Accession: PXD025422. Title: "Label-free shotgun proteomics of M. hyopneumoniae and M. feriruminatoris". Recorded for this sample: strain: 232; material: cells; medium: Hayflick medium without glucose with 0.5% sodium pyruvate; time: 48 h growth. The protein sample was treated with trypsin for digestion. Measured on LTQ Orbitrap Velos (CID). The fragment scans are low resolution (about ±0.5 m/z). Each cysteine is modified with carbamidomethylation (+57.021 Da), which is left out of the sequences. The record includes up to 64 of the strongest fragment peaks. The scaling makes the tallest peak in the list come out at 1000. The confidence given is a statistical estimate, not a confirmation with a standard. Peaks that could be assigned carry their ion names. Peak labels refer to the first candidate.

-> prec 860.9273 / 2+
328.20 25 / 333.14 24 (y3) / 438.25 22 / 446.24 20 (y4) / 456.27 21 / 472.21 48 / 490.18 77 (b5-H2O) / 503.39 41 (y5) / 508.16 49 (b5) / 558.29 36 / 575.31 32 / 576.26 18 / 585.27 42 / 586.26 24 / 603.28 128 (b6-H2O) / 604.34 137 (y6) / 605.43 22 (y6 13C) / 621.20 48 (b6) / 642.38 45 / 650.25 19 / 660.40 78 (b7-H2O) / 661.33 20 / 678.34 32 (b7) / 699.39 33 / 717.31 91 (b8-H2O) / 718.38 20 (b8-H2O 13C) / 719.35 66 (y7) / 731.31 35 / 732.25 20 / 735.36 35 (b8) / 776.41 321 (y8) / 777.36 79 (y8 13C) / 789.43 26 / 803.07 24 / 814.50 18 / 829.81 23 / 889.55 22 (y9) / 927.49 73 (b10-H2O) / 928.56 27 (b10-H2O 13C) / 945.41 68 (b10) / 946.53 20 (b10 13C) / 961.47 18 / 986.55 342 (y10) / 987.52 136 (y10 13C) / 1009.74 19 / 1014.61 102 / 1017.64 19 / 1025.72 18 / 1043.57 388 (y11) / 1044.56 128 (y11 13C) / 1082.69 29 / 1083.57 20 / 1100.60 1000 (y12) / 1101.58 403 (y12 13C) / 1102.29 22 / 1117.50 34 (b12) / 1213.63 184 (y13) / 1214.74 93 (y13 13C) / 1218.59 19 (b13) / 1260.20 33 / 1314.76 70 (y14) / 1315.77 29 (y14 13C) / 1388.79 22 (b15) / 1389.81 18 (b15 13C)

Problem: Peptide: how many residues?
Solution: The peptide has 18 residues.

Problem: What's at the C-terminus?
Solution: That is arginine (R).

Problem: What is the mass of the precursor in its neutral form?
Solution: 1719.840 Da, obtained as 2 × (m/z − 1.00728).

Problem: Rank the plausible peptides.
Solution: SGDFTIGGPIGDTGLTGR
Match confidence: 0.99
Also possible: none

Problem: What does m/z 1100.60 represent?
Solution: Peak at m/z 1100.60, assigned y12: the last 12 residues (GGPIGDTGLTGR), charge 1+.

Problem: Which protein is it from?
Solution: Methionine adenosyltransferase (metK, Q600K5, Mesomycoplasma hyopneumoniae), residues 221 to 238.